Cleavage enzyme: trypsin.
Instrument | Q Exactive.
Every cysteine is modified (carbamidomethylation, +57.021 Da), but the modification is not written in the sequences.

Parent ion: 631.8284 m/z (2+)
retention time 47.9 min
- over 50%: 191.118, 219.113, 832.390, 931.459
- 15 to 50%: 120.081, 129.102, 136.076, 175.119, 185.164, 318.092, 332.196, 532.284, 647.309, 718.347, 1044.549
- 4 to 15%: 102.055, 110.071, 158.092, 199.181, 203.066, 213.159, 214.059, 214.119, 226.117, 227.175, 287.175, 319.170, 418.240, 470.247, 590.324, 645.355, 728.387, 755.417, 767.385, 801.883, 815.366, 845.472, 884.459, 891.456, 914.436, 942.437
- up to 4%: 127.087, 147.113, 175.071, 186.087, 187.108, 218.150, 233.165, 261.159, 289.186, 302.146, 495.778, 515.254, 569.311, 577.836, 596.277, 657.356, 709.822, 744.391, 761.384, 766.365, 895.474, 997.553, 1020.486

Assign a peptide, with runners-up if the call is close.
AFIVNADNVGSR (confidence 0.99)

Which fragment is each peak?
  120.081 immonium F
  158.092 y1-NH3
  175.119 y1
  185.164 IV-CO internal
  186.087 NA internal
  191.118 a2
  213.159 IV internal
  214.119 VN internal
  219.113 b2
  233.165 FI-CO internal
  261.159 FI internal
  302.146 y3-NH3
  319.170 y3
  332.196 b3
  418.240 y4
  515.254 y5-NH3
  532.284 y5
  647.309 y6
  718.347 y7
  815.366 y8-NH3
  832.390 y8
  914.436 y9-NH3
  931.459 y9
  1044.549 y10
Probable second peptide in the scan: SDDVTVDAGLAAK [z=2] - y1 147.113, b2 203.066, y2 218.150, y3 289.186, b3 318.092, y7 645.355, y9 845.472